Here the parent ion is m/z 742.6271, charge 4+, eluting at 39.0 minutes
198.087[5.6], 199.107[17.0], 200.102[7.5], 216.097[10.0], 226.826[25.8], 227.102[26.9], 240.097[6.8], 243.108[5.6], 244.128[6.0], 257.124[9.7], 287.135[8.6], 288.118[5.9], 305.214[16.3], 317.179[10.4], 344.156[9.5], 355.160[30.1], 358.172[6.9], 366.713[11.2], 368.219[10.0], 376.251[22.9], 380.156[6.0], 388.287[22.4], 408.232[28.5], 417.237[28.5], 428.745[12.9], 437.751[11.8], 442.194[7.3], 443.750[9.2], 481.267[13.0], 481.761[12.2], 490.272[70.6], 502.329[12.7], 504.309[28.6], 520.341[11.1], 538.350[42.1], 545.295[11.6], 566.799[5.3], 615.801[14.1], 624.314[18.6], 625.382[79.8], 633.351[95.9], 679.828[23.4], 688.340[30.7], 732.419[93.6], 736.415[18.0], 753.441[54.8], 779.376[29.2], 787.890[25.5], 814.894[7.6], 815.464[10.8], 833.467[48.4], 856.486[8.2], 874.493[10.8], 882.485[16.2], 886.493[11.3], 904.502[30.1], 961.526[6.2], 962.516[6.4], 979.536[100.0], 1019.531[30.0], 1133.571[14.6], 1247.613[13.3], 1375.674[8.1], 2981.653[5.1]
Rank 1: [TMTpro]-AQEVTADNNQQAASGAQPEQSK[TMTpro]S - confident, 99%
Chemical formula: C109[13C]14H201N33[15N]4O47
Calculated monoisotopic mass: 2966.4827 Da
Error: -1.1 ppm
Cleavages seen: 15 of 22
Precursor neutral mass: 2966.479 Da
Assigned peaks: int. QS-18 = 198.087 | int. PE-28 = 199.107 | int. QA = 200.102 | int. QS = 216.097 | int. PE = 227.102 | int. NQ = 243.108 | int. QQ = 257.124 | int. AASG = 287.135 | int. TAD = 288.118 | whole tag = 305.214 | int. SGAQ = 344.156 | int. QPE = 355.160 | int. QAAS = 358.172 | y4-18^2 = 368.219 | b1 = 376.251 | int. PEQS = 442.194 | y6-18^2 = 481.267 | y6-17^2 = 481.761 | y6^2 = 490.272 | b2 = 504.309 | y2-18 = 520.341 | y2 = 538.350 | y7-18^2 = 545.295 | y3 = 625.382 | b3 = 633.351 | b4 = 732.419 | y4-17 = 736.415 | y4 = 753.441 | b5 = 833.467 | int. PEQSK[TMTpro] = 874.493 | y5 = 882.485 | b6-18 = 886.493 | b6 = 904.502 | y6-18 = 961.526 | y6-17 = 962.516 | y6 = 979.536 | b7 = 1019.531 | b8 = 1133.571 | b9 = 1247.613 | b10 = 1375.674

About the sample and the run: Proteolysis was carried out with trypsin. Tandem mass spectra were obtained on Orbitrap Fusion Lumos.